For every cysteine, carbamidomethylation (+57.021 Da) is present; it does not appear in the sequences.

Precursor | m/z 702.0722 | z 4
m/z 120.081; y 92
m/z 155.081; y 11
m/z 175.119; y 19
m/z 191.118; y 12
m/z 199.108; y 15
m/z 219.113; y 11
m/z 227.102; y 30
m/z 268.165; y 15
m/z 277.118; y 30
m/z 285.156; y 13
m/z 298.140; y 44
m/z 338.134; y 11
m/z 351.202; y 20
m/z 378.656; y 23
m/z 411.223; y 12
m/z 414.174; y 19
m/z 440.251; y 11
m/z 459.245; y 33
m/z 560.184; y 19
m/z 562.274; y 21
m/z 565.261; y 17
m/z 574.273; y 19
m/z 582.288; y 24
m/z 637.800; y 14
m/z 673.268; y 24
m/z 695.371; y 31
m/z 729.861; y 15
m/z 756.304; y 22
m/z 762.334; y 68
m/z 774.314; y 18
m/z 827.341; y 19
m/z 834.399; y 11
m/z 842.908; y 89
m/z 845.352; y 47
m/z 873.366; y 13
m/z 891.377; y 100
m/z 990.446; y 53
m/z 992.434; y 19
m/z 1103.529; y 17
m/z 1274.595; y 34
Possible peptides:
- ICDPGLTSFEPEALGNLVEGMDFHR via the M+1 peak [90%]
Mods: only the fixed ones
Calculated monoisotopic mass: 2803.2946 Da
Share of listed intensity explained: 71%
Bond coverage: 10 of 24
From protein: Calcium/calmodulin-dependent protein kinase type II subunit beta (CAMK2B, Q13554)
Protein positions: 560-584
Species: Homo sapiens
Observed mass: 2804.260 Da (M+1 peak)
Order not shown by the fragments: I1-E10, P11-E12, A13-L14, G15-N16, G20-M21, F23-H24
Identified fragments: 120.081 -> Imm-F, 155.081 -> int(PG), 175.119 -> y1, 199.108 -> int(EP-CO), 227.102 -> int(EP), 268.165 -> int(PGL), 277.118 -> int(FE), 285.156 -> int(LGN), 298.140 -> int(PEA), 411.223 -> int(PEAL), 459.245 -> y3, 562.274 -> y15+++, 574.273 -> y4, 582.288 -> int(PEALGN), 637.800 -> y11++, 729.861 -> y13++, 762.334 -> y6, 834.399 -> y15-NH3++, 842.908 -> y15++, 873.366 -> y7-H2O, 891.377 -> y7, 990.446 -> y8, 1103.529 -> y9, 1274.595 -> y11

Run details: Organism: Homo sapiens. The enzyme used for digestion was trypsin. Note that fragmentation was by HCD.